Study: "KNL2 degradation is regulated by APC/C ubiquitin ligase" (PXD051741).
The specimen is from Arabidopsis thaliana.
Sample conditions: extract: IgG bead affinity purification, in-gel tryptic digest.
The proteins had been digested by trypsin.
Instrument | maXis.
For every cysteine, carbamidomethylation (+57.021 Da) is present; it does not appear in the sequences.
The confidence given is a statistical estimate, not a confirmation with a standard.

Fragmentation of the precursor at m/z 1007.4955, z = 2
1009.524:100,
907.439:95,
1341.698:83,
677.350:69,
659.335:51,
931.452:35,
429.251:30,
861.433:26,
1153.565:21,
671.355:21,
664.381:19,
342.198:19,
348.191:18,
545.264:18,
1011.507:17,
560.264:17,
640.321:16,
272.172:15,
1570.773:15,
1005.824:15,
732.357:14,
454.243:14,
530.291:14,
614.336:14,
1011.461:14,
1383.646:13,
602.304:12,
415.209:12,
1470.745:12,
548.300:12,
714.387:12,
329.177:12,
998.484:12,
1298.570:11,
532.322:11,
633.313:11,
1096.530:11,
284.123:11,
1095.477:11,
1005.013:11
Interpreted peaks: {"y17++": 907.44, "b8": 861.43, "y11": 1153.57, "y6": 664.38, "y4": 454.24, "y13": 1383.65, "b7-H2O": 714.39, "prec-H2O++": 998.48, "int. PLIHA": 532.32, "y10": 1096.53, "int. EGP": 284.12}
Assignment: SLPFSVTEGPDGYPLIHAN
Confidence in the match: 85%
PTMs: none | Elemental formula: C92H136N22O29 | Precursor error: -3.9 ppm | Intensity explained: 26% | Cleavages seen: 6 of 18 | Neutral mass: 2012.976 Da | Termini: one end was not made by the enzyme